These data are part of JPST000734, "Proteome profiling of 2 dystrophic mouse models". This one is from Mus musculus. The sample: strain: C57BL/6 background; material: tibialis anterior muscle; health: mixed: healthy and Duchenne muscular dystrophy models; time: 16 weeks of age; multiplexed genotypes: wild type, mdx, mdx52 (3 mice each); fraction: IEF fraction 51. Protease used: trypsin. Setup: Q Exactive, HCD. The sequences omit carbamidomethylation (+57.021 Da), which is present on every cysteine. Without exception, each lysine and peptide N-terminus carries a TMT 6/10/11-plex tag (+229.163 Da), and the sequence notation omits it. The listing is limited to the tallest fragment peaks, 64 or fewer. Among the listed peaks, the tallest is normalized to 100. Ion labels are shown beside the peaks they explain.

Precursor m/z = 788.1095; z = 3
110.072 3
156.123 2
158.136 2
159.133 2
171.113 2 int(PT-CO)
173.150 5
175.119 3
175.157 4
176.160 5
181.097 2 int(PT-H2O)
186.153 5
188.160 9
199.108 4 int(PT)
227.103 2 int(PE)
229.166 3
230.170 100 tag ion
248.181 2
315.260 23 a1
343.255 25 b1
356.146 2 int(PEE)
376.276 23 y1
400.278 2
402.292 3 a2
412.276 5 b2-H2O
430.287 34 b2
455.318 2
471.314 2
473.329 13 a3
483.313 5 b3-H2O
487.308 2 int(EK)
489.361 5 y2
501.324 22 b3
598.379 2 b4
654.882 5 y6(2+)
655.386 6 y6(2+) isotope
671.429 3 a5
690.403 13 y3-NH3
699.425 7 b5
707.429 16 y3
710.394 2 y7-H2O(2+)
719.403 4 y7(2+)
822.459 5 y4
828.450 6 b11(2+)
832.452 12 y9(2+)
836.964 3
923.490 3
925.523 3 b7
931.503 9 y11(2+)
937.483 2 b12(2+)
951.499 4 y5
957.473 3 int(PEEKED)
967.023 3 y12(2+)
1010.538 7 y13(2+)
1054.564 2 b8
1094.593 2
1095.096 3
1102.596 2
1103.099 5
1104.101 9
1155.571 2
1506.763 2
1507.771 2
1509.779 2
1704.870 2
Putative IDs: {"ISAPTPEEKEDW[Dioxidation]IK": "90%"}
PTMs: dioxidation on W12
Precursor mass error: +1.3 ppm
Explained intensity: 82%
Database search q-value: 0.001
Residues whose order the peaks leave open: P6-E7